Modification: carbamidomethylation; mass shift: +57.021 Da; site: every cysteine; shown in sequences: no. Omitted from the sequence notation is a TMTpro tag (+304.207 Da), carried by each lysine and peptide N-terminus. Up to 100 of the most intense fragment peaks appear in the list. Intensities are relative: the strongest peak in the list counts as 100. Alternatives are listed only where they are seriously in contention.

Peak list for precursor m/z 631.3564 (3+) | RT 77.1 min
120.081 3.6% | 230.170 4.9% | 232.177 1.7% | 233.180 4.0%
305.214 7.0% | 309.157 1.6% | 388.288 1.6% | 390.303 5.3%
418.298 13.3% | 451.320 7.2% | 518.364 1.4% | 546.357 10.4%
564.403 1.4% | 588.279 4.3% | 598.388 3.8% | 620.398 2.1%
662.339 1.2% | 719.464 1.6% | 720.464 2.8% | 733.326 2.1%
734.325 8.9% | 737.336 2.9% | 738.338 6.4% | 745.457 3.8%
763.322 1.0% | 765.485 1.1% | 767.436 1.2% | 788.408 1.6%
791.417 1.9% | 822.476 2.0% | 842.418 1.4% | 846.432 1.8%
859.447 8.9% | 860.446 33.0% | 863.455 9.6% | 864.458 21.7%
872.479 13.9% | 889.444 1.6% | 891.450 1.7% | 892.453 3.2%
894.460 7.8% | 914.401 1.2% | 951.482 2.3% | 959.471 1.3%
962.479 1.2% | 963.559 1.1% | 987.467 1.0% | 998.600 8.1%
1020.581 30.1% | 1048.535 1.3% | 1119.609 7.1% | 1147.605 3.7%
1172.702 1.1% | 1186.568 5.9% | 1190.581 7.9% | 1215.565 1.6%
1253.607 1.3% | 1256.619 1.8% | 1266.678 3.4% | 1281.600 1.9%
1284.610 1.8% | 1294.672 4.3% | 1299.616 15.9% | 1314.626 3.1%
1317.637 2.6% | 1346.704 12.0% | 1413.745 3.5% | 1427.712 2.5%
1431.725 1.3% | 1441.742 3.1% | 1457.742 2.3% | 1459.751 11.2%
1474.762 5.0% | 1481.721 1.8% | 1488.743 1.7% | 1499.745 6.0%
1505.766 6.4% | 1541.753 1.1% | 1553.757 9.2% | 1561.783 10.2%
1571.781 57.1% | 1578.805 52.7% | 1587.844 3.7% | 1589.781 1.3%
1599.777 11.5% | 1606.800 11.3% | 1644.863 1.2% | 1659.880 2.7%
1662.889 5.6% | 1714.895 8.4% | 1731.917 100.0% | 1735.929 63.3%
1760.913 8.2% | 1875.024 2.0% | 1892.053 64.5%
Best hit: IQPNDGPVFFK and a sodium ion in place of a proton (+21.982 Da), position not fixed by the fragments
Estimated probability: 40%
Other possibilities: another sequence or form 60%
Labelled peaks: y(1) at 451.32 | y(2) at 598.39 | y(3) at 745.46 | y(6) at 998.60 | y(9) at 1346.70 | y(10) at 1474.76 | b(1) at 418.30 | b(2) at 546.36 | b(5) at 894.46 | b(6) at 951.48 | b(7) at 1048.54 | b(8) at 1147.61 | b(9) at 1294.67 | b(10) at 1441.74 | y(10)-NH3 at 1457.74 | a(1) at 390.30 | a(2) at 518.36 | a(8) at 1119.61 | a(9) at 1266.68 | a(10) at 1413.75 | parent at 1892.05 | immonium F at 120.08 | cleaved tag at 305.21

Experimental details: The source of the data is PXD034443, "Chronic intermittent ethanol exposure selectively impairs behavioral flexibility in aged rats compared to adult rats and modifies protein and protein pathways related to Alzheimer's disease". Sampled organism(s): Rattus norvegicus. The sample: material: hippocampus; time: aged (70 weeks old at start); tmt mix: ethanol gavage and water gavage rats; fraction: 11. Digestion protease: trypsin. Instrument | Q Exactive HF.